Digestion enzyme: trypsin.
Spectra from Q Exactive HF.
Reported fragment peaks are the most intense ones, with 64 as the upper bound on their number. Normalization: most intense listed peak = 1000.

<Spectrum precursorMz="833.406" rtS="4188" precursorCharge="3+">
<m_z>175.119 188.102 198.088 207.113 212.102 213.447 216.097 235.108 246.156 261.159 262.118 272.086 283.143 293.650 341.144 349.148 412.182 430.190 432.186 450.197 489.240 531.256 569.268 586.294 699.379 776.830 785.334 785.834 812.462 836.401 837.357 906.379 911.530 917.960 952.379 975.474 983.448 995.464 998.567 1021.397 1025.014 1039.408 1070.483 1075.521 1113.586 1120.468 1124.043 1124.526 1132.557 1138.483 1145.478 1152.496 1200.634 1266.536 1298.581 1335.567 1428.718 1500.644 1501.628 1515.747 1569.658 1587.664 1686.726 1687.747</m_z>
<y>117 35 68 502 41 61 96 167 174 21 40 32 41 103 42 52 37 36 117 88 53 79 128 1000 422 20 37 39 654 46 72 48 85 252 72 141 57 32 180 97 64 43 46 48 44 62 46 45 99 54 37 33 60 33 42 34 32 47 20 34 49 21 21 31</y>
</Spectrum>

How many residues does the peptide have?
Residues: 22.

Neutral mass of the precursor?
2497.196 Da, from (m/z − 1.00728) × 3.

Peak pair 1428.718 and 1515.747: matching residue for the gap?
The gap is 87.029, which matches serine (S), residue mass 87.032.

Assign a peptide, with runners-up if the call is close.
- SFNTVDYRSPMSDSVLLPNEAR (very high)

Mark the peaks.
[(175.119, "y1"), (188.102, "y3++"), (198.088, "int. NT-H2O"), (207.113, "a2"), (212.102, "int. PN"), (216.097, "int. NT"), (235.108, "b2"), (246.156, "y2"), (262.118, "int. FN"), (293.650, "y5++"), (341.144, "int. PNE"), (349.148, "b3"), (412.182, "int. PNEA"), (430.190, "int. NTVD"), (432.186, "b4-H2O"), (450.197, "b4"), (489.240, "y4"), (531.256, "b5-H2O"), (569.268, "y5-NH3"), (586.294, "y5"), (699.379, "y6"), (785.334, "b14-H2O++"), (785.834, "b14-NH3++"), (812.462, "y7"), (911.530, "y8"), (917.960, "y16++"), (975.474, "y17++"), (983.448, "b8"), (998.567, "y9"), (1025.014, "y18++"), (1070.483, "b9"), (1075.521, "y19++"), (1113.586, "y10"), (1124.043, "y20-NH3++"), (1132.557, "y20++"), (1200.634, "y11"), (1298.581, "b11"), (1428.718, "y13"), (1500.644, "b13"), (1515.747, "y14"), (1569.658, "b14-H2O"), (1587.664, "b14"), (1686.726, "b15")]